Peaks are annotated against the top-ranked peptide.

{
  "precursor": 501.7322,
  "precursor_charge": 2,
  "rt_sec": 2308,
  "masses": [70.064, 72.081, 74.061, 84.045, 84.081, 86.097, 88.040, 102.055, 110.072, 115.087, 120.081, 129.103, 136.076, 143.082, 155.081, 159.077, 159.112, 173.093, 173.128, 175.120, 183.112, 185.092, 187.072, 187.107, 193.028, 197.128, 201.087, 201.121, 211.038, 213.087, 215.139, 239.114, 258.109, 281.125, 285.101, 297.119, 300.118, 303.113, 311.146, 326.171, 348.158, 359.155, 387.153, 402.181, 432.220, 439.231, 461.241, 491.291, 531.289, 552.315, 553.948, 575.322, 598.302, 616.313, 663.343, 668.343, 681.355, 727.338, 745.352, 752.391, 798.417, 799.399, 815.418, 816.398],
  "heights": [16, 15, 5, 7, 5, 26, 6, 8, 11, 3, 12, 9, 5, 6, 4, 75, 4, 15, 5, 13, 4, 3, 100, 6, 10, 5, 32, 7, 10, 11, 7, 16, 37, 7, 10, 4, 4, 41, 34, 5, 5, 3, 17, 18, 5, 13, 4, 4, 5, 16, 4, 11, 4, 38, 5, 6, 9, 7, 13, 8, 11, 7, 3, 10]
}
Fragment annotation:
| m/z | ion |
|---|---|
| 187.072 | b(2) |
| 159.077 | a(2) |
| 303.113 | y(2) |
| 616.313 | y(5) |
| 258.109 | b(3) |
| 201.087 | int(AE) |
| 86.097 | L/I immonium |
| 402.181 | y(3) |
| 387.153 | b(4) |
| 552.315 | y(5)-CH4SO |
| 239.114 | y(2)-CH4SO |
| 72.081 | V immonium |
| 173.093 | int(AE-CO) |
| 745.352 | y(6) |
| 439.231 | y(4)-CH4SO |
| 110.072 | H immonium |
| 285.101 | y(2)-H2O |
| 816.398 | y(7) |
| 681.355 | y(6)-CH4SO |
| 102.055 | E immonium |
| 752.391 | y(7)-CH4SO |
| 215.139 | int(IT) |
| 84.045 | E-H2O immonium |
| 88.040 | a(1) |
| 143.082 | int(AA) |
| 197.128 | int(IT-H2O) |
| 348.158 | int(TVM(ox)) |
| 74.061 | T immonium |
| 461.241 | int(ITVM(ox)) |
| 598.302 | y(5)-H2O |
| 115.087 | int(AA-CO) |
| 359.155 | a(4) |
ID: DAAEITVM(ox)H [0.95]
Elemental formula: C41H67N11O16S
Monoisotopic mass: 1001.4488 Da
Precursor error: +1.0 ppm
Explained intensity: 71%
Bonds covered: 5 of 8
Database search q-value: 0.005
From protein: GPI ethanolamine phosphate transferase 2, catalytic subunit (PIGG, Q5H8A4)
Protein positions: 838-846
Protein's organism: Homo sapiens
Precursor neutral mass: 1001.450 Da
Order taken from the database: D1-A2, I5-T6, M8-H9

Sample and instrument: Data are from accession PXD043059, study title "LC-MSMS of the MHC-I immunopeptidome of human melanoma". Material from Homo sapiens was analysed. Sample details: extract: MHC class I immunoprecipitated peptides. No protease digestion was performed before the peptides were measured. Acquisition instrument: orbitrap.